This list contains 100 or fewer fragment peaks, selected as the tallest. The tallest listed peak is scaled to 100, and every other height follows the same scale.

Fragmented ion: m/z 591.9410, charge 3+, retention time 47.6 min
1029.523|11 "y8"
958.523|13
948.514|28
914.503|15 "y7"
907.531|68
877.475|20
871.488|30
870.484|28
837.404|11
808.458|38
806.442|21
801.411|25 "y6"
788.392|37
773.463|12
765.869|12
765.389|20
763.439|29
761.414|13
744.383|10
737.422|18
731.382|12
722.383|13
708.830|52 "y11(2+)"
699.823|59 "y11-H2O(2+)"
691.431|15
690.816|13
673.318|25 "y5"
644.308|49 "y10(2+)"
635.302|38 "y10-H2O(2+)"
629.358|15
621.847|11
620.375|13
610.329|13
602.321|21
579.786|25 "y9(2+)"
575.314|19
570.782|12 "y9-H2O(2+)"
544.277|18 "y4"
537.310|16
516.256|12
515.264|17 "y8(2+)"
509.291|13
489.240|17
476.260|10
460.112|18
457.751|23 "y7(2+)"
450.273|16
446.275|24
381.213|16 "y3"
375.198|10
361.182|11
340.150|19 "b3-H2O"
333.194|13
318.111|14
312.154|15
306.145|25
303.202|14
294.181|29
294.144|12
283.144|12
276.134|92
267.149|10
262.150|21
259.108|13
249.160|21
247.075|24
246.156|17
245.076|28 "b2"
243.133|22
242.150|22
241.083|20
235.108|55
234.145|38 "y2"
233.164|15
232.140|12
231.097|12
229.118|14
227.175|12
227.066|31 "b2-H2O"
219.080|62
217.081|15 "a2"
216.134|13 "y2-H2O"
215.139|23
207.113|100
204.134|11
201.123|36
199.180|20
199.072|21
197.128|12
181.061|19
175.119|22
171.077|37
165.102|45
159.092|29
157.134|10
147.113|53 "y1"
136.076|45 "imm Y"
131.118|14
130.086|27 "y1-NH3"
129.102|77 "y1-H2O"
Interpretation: EDLEEEDLKEYFSK
Estimated confidence: 99%
Modified residues: none; Formula: C78H116N16O31; Explained intensity: 30%; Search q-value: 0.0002; Protein match: RRM domain-containing protein (PSYICH_LOCUS10035, A0A9P0D0J8); Residues: 122-135; Order taken from the database: E1-D2

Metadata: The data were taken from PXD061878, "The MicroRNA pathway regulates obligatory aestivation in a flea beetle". Sample origin: Psylliodes chrysocephalus. Experimental condition: material: whole body, adult females (pool of 4). Proteolysis was carried out with trypsin. The peptide ions were fragmented by HCD; the mass spectrometer was Q Exactive.